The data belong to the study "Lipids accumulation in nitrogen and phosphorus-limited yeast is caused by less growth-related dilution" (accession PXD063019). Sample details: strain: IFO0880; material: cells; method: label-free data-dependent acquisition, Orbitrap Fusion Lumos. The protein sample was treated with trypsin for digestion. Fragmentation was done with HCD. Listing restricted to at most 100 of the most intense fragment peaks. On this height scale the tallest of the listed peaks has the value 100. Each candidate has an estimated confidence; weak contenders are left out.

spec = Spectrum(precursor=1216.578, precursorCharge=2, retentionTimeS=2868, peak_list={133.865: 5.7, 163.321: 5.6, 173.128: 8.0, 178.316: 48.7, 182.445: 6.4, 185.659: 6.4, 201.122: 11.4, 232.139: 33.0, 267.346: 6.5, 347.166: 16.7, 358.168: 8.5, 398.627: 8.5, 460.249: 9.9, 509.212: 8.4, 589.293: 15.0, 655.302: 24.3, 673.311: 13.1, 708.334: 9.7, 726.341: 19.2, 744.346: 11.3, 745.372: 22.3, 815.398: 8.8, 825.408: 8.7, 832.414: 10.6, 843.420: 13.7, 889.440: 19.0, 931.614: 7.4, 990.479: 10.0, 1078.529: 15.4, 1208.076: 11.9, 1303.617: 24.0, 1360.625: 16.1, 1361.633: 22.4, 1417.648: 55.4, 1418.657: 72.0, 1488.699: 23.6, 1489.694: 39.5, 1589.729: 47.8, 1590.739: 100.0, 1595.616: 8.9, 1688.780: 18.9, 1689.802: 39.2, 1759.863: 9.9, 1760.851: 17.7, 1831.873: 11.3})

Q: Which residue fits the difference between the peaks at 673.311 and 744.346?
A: Measured gap 71.035 versus residue mass 71.037: a match to alanine (A).

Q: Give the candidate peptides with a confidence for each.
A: SIEGSQAAVTAGGPESTGSGVEIDGR
Confidence: near certain

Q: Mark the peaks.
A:
| m/z | ion |
|---|---|
| 173.128 | a(2) |
| 201.122 | b(2) |
| 232.139 | y(2) |
| 347.166 | y(3) |
| 358.168 | internal SQAA |
| 460.249 | y(4) |
| 589.293 | y(5) |
| 655.302 | b(7)-H2O |
| 673.311 | b(7) |
| 726.341 | b(8)-H2O |
| 744.346 | b(8) |
| 745.372 | y(7) |
| 815.398 | y(8)-NH3 |
| 825.408 | b(9)-H2O |
| 832.414 | y(8) |
| 843.420 | b(9) |
| 889.440 | y(9) |
| 990.479 | y(10) |
| 1208.076 | p-NH3²⁺ |
| 1303.617 | y(13) |
| 1360.625 | y(14) |
| 1361.633 | y(14) iso1 |
| 1417.648 | y(15) |
| 1418.657 | y(15) iso1 |
| 1488.699 | y(16) |
| 1489.694 | y(16) iso1 |
| 1589.729 | y(17) |
| 1688.780 | y(18) |
| 1759.863 | y(19) |

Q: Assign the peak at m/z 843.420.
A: m/z 843.420 corresponds to b(9), i.e. the first 9 residues (SIEGSQAAV), charge 1+.

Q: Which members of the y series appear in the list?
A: y2, y3, y4, y5, y7, y8, y9, y10, y13, y14, y15, y16, y17, y18 and y19.

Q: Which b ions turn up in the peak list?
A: b2, b7, b8 and b9.